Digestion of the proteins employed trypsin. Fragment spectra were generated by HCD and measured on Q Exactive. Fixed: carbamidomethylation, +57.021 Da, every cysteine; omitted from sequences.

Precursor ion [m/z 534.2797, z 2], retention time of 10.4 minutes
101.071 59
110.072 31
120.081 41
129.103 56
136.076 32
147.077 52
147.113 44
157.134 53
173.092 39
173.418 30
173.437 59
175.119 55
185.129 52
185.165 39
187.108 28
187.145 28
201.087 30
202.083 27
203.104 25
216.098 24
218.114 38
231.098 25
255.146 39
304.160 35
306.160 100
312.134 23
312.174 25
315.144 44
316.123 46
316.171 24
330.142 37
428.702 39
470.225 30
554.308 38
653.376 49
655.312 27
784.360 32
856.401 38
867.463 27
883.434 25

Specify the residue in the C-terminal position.
That is arginine (R).

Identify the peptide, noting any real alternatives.
ALVEVHDER
Confidence: very high

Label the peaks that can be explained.
* 175.119 = y1
* 304.160 = y2
* 655.312 = y5
* 784.360 = y6
* 883.434 = y7
* 185.129 = b2
* 157.134 = a2
* 110.072 = imm. H

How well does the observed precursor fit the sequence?
The calculated m/z is 534.2776, so the error is +3.9 ppm.

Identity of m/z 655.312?
The annotation at m/z 655.312 is y5, which stands for the last 5 residues (VHDER), charge 1+.

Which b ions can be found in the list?
b2.

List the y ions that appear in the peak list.
y1, y2, y5, y6 and y7.